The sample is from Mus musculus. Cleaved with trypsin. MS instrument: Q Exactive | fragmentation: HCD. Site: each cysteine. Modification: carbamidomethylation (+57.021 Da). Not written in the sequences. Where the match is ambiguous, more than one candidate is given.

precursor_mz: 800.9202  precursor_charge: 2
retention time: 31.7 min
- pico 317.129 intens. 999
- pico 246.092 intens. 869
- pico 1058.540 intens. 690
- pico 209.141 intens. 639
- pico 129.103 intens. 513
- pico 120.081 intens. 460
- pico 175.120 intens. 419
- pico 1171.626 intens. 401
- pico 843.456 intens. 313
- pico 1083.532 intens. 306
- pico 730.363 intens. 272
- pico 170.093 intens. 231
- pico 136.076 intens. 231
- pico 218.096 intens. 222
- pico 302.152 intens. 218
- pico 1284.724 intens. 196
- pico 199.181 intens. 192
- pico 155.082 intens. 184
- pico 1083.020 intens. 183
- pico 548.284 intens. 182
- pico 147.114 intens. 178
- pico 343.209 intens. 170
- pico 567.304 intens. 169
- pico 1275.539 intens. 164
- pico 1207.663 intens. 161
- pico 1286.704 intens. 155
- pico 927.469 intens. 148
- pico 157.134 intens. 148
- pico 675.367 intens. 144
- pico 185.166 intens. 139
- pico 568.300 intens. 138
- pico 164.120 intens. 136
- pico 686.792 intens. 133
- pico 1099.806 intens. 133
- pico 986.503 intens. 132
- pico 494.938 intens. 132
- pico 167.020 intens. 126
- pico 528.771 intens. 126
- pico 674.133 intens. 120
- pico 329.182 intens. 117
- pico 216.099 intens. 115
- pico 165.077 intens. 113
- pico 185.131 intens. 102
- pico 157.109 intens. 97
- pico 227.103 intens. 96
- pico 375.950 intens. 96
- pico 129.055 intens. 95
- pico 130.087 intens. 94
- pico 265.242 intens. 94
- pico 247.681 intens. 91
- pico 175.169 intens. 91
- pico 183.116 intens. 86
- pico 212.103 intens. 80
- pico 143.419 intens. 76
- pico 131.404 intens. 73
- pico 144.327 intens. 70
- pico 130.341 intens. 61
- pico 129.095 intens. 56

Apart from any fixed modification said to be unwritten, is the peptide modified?
No, none.

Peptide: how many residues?
Number of residues: 14.

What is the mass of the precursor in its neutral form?
Result 1599.826 Da; calc: (m/z − 1.00728) × 2.

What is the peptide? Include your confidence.
NMALLSQLYHSPAR, high, 99%

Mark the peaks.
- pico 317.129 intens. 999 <b3>
- pico 246.092 intens. 869 <b2>
- pico 1058.540 intens. 690 <y9>
- pico 209.141 intens. 639 <?>
- pico 129.103 intens. 513 <?>
- pico 120.081 intens. 460 <?>
- pico 175.120 intens. 419 <y1>
- pico 1171.626 intens. 401 <y10>
- pico 843.456 intens. 313 <y7>
- pico 1083.532 intens. 306 <?>
- pico 730.363 intens. 272 <y6>
- pico 170.093 intens. 231 <?>
- pico 136.076 intens. 231 <immonium Y>
- pico 218.096 intens. 222 <a2>
- pico 302.152 intens. 218 <?>
- pico 1284.724 intens. 196 <y11>
- pico 199.181 intens. 192 <?>
- pico 155.082 intens. 184 <?>
- pico 1083.020 intens. 183 <?>
- pico 548.284 intens. 182 <?>
- pico 147.114 intens. 178 <?>
- pico 343.209 intens. 170 <y3>
- pico 567.304 intens. 169 <y5>
- pico 1275.539 intens. 164 <?>
- pico 1207.663 intens. 161 <?>
- pico 1286.704 intens. 155 <?>
- pico 927.469 intens. 148 <?>
- pico 157.134 intens. 148 <internal AL-CO>
- pico 675.367 intens. 144 <?>
- pico 185.166 intens. 139 <?>
- pico 568.300 intens. 138 <?>
- pico 164.120 intens. 136 <?>
- pico 686.792 intens. 133 <?>
- pico 1099.806 intens. 133 <?>
- pico 986.503 intens. 132 <?>
- pico 494.938 intens. 132 <?>
- pico 167.020 intens. 126 <?>
- pico 528.771 intens. 126 <?>
- pico 674.133 intens. 120 <?>
- pico 329.182 intens. 117 <internal LSQ>
- pico 216.099 intens. 115 <internal SQ>
- pico 165.077 intens. 113 <?>
- pico 185.131 intens. 102 <internal AL>
- pico 157.109 intens. 97 <y1-H2O>
- pico 227.103 intens. 96 <?>
- pico 375.950 intens. 96 <?>
- pico 129.055 intens. 95 <?>
- pico 130.087 intens. 94 <?>
- pico 265.242 intens. 94 <?>
- pico 247.681 intens. 91 <?>
- pico 175.169 intens. 91 <?>
- pico 183.116 intens. 86 <?>
- pico 212.103 intens. 80 <?>
- pico 143.419 intens. 76 <?>
- pico 131.404 intens. 73 <?>
- pico 144.327 intens. 70 <?>
- pico 130.341 intens. 61 <?>
- pico 129.095 intens. 56 <?>

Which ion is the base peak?
m/z 317.129 is labelled b3, which refers to the first 3 residues (NMA), charge 1+.